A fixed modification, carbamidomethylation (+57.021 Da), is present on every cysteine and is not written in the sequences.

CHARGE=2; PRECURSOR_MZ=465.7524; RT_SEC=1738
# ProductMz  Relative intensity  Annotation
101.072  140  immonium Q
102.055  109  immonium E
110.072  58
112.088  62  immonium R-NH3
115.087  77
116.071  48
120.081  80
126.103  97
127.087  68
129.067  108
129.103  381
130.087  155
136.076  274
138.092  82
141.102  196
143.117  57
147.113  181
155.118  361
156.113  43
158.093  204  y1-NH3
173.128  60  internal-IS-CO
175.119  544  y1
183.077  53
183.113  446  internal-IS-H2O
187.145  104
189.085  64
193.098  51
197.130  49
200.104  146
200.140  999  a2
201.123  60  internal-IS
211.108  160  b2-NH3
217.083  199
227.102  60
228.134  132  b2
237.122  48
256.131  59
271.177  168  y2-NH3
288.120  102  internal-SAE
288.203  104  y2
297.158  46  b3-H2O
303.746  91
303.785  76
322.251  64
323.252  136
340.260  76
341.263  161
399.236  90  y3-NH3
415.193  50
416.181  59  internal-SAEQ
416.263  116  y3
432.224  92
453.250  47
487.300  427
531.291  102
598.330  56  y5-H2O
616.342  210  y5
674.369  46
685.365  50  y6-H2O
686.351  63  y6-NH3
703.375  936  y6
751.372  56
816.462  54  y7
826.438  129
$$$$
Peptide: NISAEQLR [0.90]; else NISEAQLR [0.05]
Two adjacent residues could be the other way round.
Molecular formula: C38H67N13O14; Precursor mass error: -3.0 ppm; Intensity explained: 52%; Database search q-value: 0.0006; Neutral mass: 929.490 Da

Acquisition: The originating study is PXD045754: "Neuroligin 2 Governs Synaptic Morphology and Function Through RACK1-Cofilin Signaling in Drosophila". The sample was obtained from Drosophila melanogaster. Sample conditions: extract: affinity pull-down. The sample was digested using trypsin. Peptides were fragmented with HCD and the spectra were recorded on Q Exactive.